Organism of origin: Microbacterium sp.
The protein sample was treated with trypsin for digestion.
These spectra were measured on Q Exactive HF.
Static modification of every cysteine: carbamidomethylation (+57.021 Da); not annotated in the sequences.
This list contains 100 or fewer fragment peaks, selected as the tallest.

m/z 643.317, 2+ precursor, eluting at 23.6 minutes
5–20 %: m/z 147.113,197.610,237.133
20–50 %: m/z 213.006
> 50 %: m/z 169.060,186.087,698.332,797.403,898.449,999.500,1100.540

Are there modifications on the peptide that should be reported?
No, there is none to report.

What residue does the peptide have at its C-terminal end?
K, that is, lysine.

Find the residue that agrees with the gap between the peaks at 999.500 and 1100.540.
A gap of 101.040 fits threonine (T), residue mass 101.048.

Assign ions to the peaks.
{"147.113": "y1", "169.060": "b2-NH3", "186.087": "b2", "698.332": "y6", "797.403": "y7", "898.449": "y8", "999.500": "y9", "1100.540": "y10"}

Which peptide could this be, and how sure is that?
GQTTTVGTETYK (0.99)

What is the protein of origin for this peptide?
Membrane fusion protein biotin-lipoyl like domain-containing protein (PWF71_10635, A0AAJ5V940, Microbacterium maritypicum), residues 129 to 140; the same sequence is also encoded elsewhere (other genes: 2).